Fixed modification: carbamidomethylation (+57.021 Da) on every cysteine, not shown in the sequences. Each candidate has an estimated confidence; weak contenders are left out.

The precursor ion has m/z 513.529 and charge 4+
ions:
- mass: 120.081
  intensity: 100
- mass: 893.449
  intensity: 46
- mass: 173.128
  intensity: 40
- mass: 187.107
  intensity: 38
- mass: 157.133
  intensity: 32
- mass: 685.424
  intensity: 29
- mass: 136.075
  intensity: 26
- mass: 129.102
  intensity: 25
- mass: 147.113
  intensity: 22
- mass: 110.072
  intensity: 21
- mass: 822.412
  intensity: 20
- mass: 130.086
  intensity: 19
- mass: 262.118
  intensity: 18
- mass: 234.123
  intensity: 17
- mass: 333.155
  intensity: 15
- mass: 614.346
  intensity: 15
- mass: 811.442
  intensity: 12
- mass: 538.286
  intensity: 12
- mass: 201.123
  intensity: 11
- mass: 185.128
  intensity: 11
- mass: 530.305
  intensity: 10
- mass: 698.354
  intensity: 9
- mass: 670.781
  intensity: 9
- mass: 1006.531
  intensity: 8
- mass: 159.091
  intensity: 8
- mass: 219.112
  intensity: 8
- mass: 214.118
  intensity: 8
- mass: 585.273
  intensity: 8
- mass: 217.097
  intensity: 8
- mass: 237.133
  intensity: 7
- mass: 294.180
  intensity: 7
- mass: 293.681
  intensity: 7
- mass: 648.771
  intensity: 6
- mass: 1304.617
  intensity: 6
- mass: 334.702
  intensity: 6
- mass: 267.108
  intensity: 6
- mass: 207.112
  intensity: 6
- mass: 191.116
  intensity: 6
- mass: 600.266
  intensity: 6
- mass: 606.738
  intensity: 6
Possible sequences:
#1 KKEDIVNFAIAYEHVFK (99%)
Monoisotopic mass: 2050.0888 Da
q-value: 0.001
Order taken from the database: E3-I5, V6-A9, Y12-E13, H14-V15
Annotation: 110.072 H immonium, 120.081 F immonium, 129.102 b2++, 130.086 y1-NH3+, 136.075 Y immonium, 147.113 y1+, 157.133 int. AI-CO, 185.128 int. AI, 191.116 int. FA-CO, 214.118 int. VN, 219.112 int. FA, 234.123 int. NF-CO, 237.133 int. HV, 262.118 int. NF, 267.108 int. EH, 294.180 y2+, 333.155 int. NFA, 530.305 y4+, 614.346 b5+, 822.412 y6+, 893.449 y7+, 1006.531 y8+

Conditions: Proteolytic enzyme: trypsin. Data were collected on Q Exactive. Multiply charged fragments may be listed at their singly charged m/z, since the data were charge-deconvoluted.